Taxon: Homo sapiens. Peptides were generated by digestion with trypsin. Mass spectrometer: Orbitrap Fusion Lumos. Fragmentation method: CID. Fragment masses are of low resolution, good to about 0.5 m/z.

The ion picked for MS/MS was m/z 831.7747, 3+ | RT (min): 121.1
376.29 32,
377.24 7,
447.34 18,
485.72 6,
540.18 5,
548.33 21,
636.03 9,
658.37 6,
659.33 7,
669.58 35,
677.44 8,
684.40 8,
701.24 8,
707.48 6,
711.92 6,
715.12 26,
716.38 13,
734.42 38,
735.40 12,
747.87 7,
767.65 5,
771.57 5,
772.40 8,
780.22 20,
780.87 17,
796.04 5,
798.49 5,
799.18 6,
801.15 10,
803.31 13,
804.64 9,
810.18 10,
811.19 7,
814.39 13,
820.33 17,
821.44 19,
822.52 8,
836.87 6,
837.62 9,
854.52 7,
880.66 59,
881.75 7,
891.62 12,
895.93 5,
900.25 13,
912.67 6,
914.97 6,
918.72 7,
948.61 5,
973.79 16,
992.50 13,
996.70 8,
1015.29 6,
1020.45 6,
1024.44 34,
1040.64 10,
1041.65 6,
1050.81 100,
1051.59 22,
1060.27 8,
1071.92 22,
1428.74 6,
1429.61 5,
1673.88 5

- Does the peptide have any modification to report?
  Yes. What should be reported: a TMT 6/10/11-plex tag on the N-terminus, carbamidomethylation on C11 and a TMT 6/10/11-plex tag on K20.

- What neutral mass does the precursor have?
  Evaluating 3 × (m/z − 1.00728) gives 2492.302 Da.

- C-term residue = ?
  K (lysine).

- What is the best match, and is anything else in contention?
  [+229.1629]-VANAVLDGADC[+57.0215]IMLSGETAK[+229.1629]
Assignment confidence: confident
Alternative assignments: nothing close

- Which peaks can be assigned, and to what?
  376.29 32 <y1>,
377.24 7 <y1 iso1>,
447.34 18 <y2>,
485.72 6 <?>,
540.18 5 <?>,
548.33 21 <y3>,
636.03 9 <?>,
658.37 6 <b11++>,
659.33 7 <y4-H2O>,
669.58 35 <y10++>,
677.44 8 <y4>,
684.40 8 <b5>,
701.24 8 <?>,
707.48 6 <?>,
711.92 6 <?>,
715.12 26 <b12++>,
716.38 13 <y5-H2O>,
734.42 38 <y5>,
735.40 12 <y5 iso1>,
747.87 7 <?>,
767.65 5 <?>,
771.57 5 <b13-H2O++>,
772.40 8 <?>,
780.22 20 <b13++>,
780.87 17 <?>,
796.04 5 <?>,
798.49 5 <?>,
799.18 6 <?>,
801.15 10 <?>,
803.31 13 <?>,
804.64 9 <?>,
810.18 10 <?>,
811.19 7 <?>,
814.39 13 <?>,
820.33 17 <?>,
821.44 19 <y6>,
822.52 8 <y6 iso1>,
836.87 6 <b14++>,
837.62 9 <?>,
854.52 7 <?>,
880.66 59 <b15++>,
881.75 7 <?>,
891.62 12 <?>,
895.93 5 <?>,
900.25 13 <b16-H2O++>,
912.67 6 <b7>,
914.97 6 <?>,
918.72 7 <?>,
948.61 5 <?>,
973.79 16 <b17++>,
992.50 13 <?>,
996.70 8 <?>,
1015.29 6 <?>,
1020.45 6 <?>,
1024.44 34 <b18++>,
1040.64 10 <b9>,
1041.65 6 <b9 iso1>,
1050.81 100 <b19-H2O++>,
1051.59 22 <?>,
1060.27 8 <?>,
1071.92 22 <?>,
1428.74 6 <b12>,
1429.61 5 <b12 iso1>,
1673.88 5 <?>

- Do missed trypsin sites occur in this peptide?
  There are none.